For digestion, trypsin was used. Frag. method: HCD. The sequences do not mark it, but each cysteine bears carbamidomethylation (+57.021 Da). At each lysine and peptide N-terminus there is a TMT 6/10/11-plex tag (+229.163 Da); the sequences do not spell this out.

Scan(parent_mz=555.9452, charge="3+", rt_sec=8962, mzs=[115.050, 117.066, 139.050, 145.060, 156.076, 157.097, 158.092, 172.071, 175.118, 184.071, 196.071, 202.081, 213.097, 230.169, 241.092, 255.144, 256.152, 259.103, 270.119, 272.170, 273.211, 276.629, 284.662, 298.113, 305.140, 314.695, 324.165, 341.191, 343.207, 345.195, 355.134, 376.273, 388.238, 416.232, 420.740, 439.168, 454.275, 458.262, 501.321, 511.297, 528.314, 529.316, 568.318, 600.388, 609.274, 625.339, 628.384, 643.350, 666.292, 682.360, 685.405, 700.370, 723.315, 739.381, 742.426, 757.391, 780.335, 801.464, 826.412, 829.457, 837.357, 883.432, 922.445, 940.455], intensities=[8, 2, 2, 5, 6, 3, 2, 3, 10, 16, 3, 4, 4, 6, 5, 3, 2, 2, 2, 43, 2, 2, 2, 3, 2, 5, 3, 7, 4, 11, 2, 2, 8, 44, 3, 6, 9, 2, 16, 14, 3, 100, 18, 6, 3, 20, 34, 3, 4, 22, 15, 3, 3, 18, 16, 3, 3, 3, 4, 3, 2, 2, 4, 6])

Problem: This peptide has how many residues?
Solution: A total of 16 residues.

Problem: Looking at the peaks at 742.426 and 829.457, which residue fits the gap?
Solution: That is a gap of 87.031, so it matches serine (S) (residue mass 87.032).

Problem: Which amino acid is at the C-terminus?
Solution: Arginine, written R.

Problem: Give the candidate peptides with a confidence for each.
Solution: DALVGGSGGGGGLS[Phospho]PR
Confidence: near certain

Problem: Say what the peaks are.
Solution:
  175.118 y1
  272.170 y2
  439.168 y3
  276.629 y4^2
  609.274 y5
  305.140 y5^2
  666.292 y6
  723.315 y7
  780.335 y8
  837.357 y9
  345.195 b1
  416.232 b2
  529.316 b3
  628.384 b4
  685.405 b5
  742.426 b6
  829.457 b7
  158.092 y1-NH3
  255.144 y2-NH3
  341.191 y3-H3PO4
  454.275 y4-H3PO4
  511.297 y5-H3PO4
  256.152 y5-H3PO4^2
  568.318 y6-H3PO4
  284.662 y6-H3PO4^2
  625.339 y7-H3PO4
  682.360 y8-H3PO4
  739.381 y9-H3PO4
  826.412 y10-H3PO4
  883.432 y11-H3PO4
  940.455 y12-H3PO4
  388.238 a2
  501.321 a3
  600.388 a4
  801.464 a7
  115.050 internal GG
  117.066 internal GS-CO
  145.060 internal GS
  157.097 internal VG
  172.071 internal GGG
  184.071 internal GGS-H2O
  202.081 internal GGS
  259.103 internal GGSG
  230.169 tag ion

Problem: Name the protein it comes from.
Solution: Nephrocystin 3-like N-terminal domain-containing protein (CHLRE_03g159350v5, A0A2K3DW96), residues 1740 to 1755.

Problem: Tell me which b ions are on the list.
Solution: b1, b2, b3, b4, b5, b6 and b7.

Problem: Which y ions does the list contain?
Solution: y1, y2, y3, y4, y5, y6, y7, y8 and y9.

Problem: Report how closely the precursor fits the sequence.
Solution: By calculation the m/z is 555.9435, which means an error of +3.1 ppm.